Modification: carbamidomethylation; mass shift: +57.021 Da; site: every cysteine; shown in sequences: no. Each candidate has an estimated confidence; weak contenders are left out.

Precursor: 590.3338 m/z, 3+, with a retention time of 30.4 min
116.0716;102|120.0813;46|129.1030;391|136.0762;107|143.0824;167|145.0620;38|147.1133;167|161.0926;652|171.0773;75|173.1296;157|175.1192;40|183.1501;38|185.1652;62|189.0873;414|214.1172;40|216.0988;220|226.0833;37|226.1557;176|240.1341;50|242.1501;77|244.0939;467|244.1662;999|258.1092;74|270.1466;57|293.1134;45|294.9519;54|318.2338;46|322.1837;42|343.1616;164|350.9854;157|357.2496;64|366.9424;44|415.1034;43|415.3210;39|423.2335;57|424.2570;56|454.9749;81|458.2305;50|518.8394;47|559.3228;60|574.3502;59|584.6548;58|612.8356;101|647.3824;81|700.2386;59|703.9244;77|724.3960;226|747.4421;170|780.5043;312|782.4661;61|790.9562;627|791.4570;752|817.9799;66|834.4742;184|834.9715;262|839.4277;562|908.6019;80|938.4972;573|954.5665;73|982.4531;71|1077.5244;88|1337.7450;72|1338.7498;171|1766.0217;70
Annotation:
y1-H2O 129.1030
y1 147.1133
a2 161.0926
b2-H2O 171.0773
b2 189.0873
y2-H2O 226.1557
y2 244.1662
b3-H2O 258.1092
y3 357.2496
PLNV internal 424.2570
b5-H2O 458.2305
y10-H2O++ 574.3502
precursor-NH3+++ 584.6548
y11++ 647.3824
y12++ 703.9244
y13++ 747.4421
y7 780.5043
y14++ 790.9562
y14++ isotope 791.4570
y15++ 834.4742
y15++ isotope 834.9715
y8 908.6019
Possible sequences:
  TSSSLQEQKPLNVIPK (firm, 99%)
Modified residues: none
Molecular formula: C77H133N21O26
Calculated monoisotopic mass: 1767.9731 Da
Mass error: +3.7 ppm
Matched intensity: 55%
Bonds covered: 10 of 15
Source protein: Integrin beta-1-binding protein 2 (ITGB1BP2, Q9UKP3)
Residues: 80-95
Protein's organism: Homo sapiens

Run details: Sample: Homo sapiens. The spectra were recorded with HCD fragmentation.